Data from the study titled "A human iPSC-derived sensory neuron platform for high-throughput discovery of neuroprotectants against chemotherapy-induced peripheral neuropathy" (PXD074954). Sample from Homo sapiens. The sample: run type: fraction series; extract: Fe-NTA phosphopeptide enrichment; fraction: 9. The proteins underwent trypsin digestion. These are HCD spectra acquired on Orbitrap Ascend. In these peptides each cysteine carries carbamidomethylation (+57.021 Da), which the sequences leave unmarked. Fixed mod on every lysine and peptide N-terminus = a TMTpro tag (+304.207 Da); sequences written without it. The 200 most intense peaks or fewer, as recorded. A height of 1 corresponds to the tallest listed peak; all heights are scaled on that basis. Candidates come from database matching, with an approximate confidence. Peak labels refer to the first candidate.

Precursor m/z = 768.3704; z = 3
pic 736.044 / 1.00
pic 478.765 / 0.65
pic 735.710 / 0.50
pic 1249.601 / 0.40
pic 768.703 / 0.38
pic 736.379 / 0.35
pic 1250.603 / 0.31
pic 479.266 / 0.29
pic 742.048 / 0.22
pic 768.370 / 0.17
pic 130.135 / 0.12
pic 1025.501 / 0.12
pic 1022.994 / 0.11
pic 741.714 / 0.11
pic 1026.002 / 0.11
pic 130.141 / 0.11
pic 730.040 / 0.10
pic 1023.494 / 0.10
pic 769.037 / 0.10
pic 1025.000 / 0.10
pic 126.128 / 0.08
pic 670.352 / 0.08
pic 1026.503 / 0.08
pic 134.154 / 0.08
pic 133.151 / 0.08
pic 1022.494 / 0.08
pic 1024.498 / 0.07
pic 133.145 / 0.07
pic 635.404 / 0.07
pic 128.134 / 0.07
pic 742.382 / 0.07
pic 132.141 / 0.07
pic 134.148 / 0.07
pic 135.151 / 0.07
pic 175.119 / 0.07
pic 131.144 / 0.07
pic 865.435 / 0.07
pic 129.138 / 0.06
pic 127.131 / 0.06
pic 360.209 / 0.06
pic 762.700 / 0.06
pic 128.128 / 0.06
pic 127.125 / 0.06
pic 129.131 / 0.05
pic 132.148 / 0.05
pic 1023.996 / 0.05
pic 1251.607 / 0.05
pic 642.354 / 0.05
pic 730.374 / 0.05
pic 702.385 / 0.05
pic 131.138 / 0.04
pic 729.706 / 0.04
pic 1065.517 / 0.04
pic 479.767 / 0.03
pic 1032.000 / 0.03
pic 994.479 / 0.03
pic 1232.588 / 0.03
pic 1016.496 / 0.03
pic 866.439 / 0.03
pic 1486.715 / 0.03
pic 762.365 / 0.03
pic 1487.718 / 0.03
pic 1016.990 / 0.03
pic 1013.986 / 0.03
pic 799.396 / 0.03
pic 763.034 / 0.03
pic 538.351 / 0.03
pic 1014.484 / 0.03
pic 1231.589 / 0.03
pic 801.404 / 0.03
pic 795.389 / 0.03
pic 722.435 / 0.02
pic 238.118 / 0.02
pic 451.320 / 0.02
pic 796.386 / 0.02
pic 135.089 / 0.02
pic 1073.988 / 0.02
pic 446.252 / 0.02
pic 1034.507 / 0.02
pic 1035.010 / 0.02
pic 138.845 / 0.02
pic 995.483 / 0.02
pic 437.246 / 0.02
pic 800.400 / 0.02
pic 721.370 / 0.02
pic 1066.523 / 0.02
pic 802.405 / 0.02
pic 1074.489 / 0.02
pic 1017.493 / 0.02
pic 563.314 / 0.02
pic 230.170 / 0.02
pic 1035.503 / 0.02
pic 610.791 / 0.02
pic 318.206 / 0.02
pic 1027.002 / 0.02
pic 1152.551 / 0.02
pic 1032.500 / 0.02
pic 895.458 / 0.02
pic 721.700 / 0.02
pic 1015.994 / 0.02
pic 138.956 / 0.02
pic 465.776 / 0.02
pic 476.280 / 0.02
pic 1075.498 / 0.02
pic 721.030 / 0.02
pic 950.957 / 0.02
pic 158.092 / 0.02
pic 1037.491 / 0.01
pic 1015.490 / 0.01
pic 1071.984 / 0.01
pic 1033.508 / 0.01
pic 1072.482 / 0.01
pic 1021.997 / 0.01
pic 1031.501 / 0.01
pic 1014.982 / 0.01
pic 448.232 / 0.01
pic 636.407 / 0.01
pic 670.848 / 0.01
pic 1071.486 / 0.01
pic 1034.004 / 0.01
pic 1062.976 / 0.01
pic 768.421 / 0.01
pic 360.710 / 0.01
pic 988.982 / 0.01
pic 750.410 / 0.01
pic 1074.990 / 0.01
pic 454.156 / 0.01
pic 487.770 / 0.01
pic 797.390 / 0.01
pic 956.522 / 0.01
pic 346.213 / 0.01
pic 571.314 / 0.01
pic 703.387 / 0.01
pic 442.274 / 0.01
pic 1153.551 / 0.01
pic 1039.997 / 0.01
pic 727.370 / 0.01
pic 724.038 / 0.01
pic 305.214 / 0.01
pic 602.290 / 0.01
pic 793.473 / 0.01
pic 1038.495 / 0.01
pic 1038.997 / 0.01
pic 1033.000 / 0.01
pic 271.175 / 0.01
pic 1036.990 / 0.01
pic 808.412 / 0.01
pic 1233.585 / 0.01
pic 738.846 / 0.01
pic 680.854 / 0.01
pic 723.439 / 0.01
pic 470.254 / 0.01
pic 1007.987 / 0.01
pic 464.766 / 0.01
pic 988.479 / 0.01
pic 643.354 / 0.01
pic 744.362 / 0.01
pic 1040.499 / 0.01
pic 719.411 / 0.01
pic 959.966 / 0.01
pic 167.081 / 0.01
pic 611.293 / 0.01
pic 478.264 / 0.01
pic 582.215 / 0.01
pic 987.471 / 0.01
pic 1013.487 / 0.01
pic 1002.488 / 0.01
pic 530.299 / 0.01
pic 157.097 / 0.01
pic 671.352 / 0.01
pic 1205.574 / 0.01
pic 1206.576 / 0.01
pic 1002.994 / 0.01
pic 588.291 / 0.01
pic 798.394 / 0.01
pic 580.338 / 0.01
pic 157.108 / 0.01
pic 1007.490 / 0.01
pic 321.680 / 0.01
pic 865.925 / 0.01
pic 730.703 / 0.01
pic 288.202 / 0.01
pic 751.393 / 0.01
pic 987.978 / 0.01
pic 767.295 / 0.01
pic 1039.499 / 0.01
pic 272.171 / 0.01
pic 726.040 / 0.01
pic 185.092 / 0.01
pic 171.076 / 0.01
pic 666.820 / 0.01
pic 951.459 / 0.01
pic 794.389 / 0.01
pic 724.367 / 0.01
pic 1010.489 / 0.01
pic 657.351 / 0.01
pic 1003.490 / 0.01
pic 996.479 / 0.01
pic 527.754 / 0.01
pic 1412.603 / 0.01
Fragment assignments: 175.119 [y1 +R], 288.202 [y2 +L], 751.393 [y7], 808.412 [y8 +G], 865.435 [y9 +G], 994.479 [y10 +E], 1065.517 [y11 +A], 1152.551 [y12 +S], 1249.601 [y13 +P], 476.280 [b2 +GN], 563.314 [b3 +S], 719.411 [b4 +R], 360.209 [b4^2], 437.246 [b6^2 +PG], 527.754 [b7^2 +T(ph)], 157.108 [y1-18], 158.092 [y1-17], 271.175 [y2-17], 1231.589 [y13-18], 1412.603 [y14-18], 666.820 [y14-98^2], 1486.715 [y16-98], 702.385 [b4-17], 956.522 [b7-98], 478.765 [b7-98^2], 610.791 [b9-18^2], 735.710 [precursor-98^3], 762.365 [precursor-18^3], 762.700 [precursor-17^3], 768.370 [precursor^3], 157.097 [internal-PS-28], 167.081 [internal-PS-18], 185.092 [internal-PS], 305.214 [whole tag], 126.128 [tag reporter], 127.125 [tag reporter], 127.131 [tag reporter], 128.128 [tag reporter], 128.134 [tag reporter], 129.131 [tag reporter], 129.138 [tag reporter], 130.135 [tag reporter], 130.141 [tag reporter], 131.138 [tag reporter], 131.144 [tag reporter], 132.141 [tag reporter], 132.148 [tag reporter], 133.145 [tag reporter], 133.151 [tag reporter], 134.148 [tag reporter], 134.154 [tag reporter], 135.151 [tag reporter], 360.710 [b4^2 isotope], 479.266 [b7-98^2 isotope], 479.767 [b7-98^2 2nd isotope], 611.293 [b9-18^2 isotope], 703.387 [b4-17 isotope], 736.044 [precursor-98^3 isotope], 736.379 [precursor-98^3 2nd isotope], 763.034 [precursor-17^3 isotope], 768.703 [precursor^3 isotope], 769.037 [precursor^3 2nd isotope], 866.439 [y9 isotope], 995.483 [y10 isotope], 996.479 [y10 2nd isotope], 1066.523 [y11 isotope], 1153.551 [y12 isotope], 1232.588 [y13-18 isotope], 1233.585 [y13-18 2nd isotope], 1250.603 [y13 isotope], 1251.607 [y13 2nd isotope], 1487.718 [y16-98 isotope]
Candidate: GNSRPGT(ph)PSAEGGSTSSTLR, probability 99%
Formula: C83[13C]7H153N28[15N]2O38P; Mass error: +0.8 ppm; Matched intensity: 67%; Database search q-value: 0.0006; Protein's organism: Homo sapiens; Neutral mass: 2302.089 Da